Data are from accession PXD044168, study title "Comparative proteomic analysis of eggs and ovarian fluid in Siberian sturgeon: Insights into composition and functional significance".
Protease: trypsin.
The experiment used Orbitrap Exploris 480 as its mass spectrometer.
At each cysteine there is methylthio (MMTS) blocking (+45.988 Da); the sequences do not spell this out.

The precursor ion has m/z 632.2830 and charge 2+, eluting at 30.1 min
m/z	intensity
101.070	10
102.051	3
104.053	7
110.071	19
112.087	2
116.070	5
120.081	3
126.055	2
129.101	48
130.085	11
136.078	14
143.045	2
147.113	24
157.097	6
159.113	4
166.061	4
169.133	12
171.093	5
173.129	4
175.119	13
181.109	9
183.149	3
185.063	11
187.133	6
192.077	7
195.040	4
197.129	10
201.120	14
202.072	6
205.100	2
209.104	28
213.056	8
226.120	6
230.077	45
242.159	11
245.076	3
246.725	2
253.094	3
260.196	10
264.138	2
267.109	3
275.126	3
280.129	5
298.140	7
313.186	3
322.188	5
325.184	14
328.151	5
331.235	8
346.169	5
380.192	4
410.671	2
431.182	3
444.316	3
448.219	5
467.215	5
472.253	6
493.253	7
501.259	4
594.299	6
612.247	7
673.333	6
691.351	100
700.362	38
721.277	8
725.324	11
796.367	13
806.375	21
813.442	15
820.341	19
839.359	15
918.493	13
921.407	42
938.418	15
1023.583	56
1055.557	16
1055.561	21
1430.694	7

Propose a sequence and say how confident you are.
  DNIDDPTGNFR - 0.99

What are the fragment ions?
y6 = 691.35 | b2 = 230.08 | y8 = 921.41 | y7 = 806.38 | y1 = 175.12 | y4 = 493.25 | y5 = 594.30 | y2 = 322.19 | immonium F = 120.08 | immonium R-NH3 = 112.09

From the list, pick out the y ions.
y1, y2, y4, y5, y6, y7 and y8.